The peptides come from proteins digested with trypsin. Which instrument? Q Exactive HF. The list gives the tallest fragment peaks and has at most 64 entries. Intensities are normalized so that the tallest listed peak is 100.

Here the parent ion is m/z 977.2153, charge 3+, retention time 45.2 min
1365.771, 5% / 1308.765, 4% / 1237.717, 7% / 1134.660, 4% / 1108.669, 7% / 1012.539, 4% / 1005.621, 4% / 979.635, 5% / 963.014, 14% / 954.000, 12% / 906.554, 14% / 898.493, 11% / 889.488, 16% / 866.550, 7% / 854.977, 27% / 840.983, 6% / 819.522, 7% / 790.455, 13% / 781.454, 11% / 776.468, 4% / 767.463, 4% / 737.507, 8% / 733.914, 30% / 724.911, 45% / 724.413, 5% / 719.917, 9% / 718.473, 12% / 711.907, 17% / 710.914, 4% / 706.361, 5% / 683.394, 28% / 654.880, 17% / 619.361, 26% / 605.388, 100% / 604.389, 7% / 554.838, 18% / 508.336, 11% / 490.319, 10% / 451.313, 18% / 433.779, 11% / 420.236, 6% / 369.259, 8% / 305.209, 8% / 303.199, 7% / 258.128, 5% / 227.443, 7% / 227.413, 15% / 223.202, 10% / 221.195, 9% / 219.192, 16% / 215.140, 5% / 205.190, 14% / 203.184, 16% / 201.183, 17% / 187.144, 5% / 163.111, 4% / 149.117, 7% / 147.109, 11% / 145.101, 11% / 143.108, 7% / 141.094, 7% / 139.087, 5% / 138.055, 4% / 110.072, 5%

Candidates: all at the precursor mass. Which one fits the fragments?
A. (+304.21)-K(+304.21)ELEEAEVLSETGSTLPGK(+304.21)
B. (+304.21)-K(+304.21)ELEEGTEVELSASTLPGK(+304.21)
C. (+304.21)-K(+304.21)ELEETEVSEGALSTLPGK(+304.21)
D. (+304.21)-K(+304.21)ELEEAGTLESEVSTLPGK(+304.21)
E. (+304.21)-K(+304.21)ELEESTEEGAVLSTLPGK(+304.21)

D, that is, (+304.21)-K(+304.21)ELEEAGTLESEVSTLPGK(+304.21).

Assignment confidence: confident
Annotation:
605.388 y3
724.911 b8-18(2+)
733.914 b8(2+)
683.394 b7(2+)
854.977 b10(2+)
619.361 b5(2+)
554.838 b4(2+)
451.313 y1
654.880 b6(2+)
889.488 b11-18(2+)
906.554 y6
963.014 b12(2+)
790.455 b9(2+)
954.000 b12-18(2+)
718.473 y4
508.336 y2
898.493 b11(2+)
433.779 b2(2+)
781.454 b9-18(2+)
490.319 b3(2+)
369.259 b1(2+)
305.209 tag ion
737.507 b1
819.522 y5
866.550 b2
1237.717 b5
1108.669 b4
303.199 y3(2+)
979.635 b3
1365.771 b7
1134.660 y8
1308.765 b6
1005.621 y7
1012.539 b13(2+)